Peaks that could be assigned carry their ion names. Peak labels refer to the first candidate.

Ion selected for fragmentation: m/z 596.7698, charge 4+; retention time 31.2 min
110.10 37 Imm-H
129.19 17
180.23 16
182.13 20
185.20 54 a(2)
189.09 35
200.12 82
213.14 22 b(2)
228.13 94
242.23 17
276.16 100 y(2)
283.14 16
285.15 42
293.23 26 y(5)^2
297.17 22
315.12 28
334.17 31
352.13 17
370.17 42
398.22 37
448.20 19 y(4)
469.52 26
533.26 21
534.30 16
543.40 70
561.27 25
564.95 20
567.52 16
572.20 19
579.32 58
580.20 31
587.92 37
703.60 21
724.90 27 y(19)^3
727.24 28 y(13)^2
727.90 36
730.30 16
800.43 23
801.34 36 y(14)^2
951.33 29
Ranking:
1) VLM(+15.99)TDAHM(+15.99)PPHQQGSHHGDTR (0.90)
Calculated monoisotopic mass: 2383.0546 Da
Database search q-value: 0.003
Precursor neutral mass: 2383.050 Da
Order not fixed by the main ion series: V1-L2, M3-H7, P9-H16, G18-D19, T20-R21

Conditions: Cleavage enzyme: trypsin. The mass spectrometer used for acquisition was Orbitrap Fusion Lumos. Fragment m/z values are accurate only to about 0.5.